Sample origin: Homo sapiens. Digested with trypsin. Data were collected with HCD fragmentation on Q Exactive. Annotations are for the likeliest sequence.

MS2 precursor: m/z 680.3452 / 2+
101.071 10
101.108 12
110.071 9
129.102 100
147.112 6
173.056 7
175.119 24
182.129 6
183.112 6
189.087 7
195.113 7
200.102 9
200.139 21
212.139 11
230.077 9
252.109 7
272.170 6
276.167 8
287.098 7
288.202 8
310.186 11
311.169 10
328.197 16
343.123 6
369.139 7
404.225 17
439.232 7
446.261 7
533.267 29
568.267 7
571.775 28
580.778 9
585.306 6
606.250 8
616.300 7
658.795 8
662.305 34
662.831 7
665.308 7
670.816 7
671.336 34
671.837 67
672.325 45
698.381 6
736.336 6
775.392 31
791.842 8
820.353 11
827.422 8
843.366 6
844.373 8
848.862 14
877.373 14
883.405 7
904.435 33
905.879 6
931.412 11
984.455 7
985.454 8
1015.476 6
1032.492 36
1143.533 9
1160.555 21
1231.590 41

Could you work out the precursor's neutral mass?
By the relation M = (m/z − 1.00728) × 2, M is 1358.676 Da.

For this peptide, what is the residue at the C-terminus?
Arginine [R].

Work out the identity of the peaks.
Imm-Q	101.071
a1	101.108
y1	175.119
b2-H2O	182.129
b2-NH3	183.112
int AQ	200.102
b2	200.139
y2	276.167
b3-H2O	310.186
b3-NH3	311.169
b3	328.197
y3	404.225
b4-NH3	439.232
y4	533.267
b5-NH3	568.267
y9-H2O^2	571.775
y9^2	580.778
y10^2	616.300
y5	662.305
precursor-H2O^2	671.336
precursor-NH3^2	671.837
b6	698.381
y6	775.392
b7	827.422
y7	904.435
y8-NH3	1015.476
y8	1032.492
y9-NH3	1143.533
y9	1160.555
y10	1231.590

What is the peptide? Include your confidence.
KAQQELEEQTR
Confidence: very strong, 99%

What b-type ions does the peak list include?
b2, b3, b6 and b7.

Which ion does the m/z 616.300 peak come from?
The ion at m/z 616.300 is y10^2, corresponding to the last 10 residues (AQQELEEQTR), charge 2+.